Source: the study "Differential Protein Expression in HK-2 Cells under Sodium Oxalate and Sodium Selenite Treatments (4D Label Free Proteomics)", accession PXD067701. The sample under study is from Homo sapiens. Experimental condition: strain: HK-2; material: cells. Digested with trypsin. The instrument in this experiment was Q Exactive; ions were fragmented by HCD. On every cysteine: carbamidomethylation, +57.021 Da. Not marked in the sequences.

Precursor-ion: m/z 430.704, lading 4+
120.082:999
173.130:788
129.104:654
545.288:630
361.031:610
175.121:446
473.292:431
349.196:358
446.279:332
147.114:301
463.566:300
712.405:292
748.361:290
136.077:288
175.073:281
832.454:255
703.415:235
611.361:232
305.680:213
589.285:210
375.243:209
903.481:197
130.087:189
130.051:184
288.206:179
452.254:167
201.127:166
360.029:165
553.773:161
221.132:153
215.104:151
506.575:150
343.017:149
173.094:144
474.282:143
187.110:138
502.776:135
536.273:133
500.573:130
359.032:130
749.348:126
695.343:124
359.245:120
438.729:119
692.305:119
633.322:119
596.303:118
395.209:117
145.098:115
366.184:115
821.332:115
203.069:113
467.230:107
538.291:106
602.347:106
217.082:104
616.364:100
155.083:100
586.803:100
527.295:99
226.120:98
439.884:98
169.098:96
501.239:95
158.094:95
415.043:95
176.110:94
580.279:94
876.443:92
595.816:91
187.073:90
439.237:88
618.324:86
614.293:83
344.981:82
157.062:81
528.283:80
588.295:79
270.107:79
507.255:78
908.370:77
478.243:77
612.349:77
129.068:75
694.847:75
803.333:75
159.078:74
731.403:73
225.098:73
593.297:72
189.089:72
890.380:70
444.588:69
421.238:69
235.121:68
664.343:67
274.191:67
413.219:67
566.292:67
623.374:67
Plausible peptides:
- DSEADRFSDSHNALR - 0.99
Backbone bonds with an ion: 9 of 14
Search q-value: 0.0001
Protein match: Nuclear pore membrane glycoprotein 210 (NUP210, Q8TEM1)
Species: Homo sapiens
Order taken from the database: D1-S2, D5-D9
Labelled peaks: [(120.082, "imm. F"), (158.094, "y1-NH3"), (175.073, "a2"), (175.121, "y1"), (203.069, "b2"), (288.206, "y2"), (305.680, "y5²⁺"), (349.196, "y6²⁺"), (359.245, "y3"), (439.884, "y11³⁺"), (463.566, "y12³⁺"), (473.292, "y4"), (506.575, "y13³⁺"), (593.297, "y10-NH3²⁺"), (694.847, "y12²⁺"), (695.343, "y12²⁺ M+1"), (803.333, "b7-H2O"), (890.380, "b8-H2O")]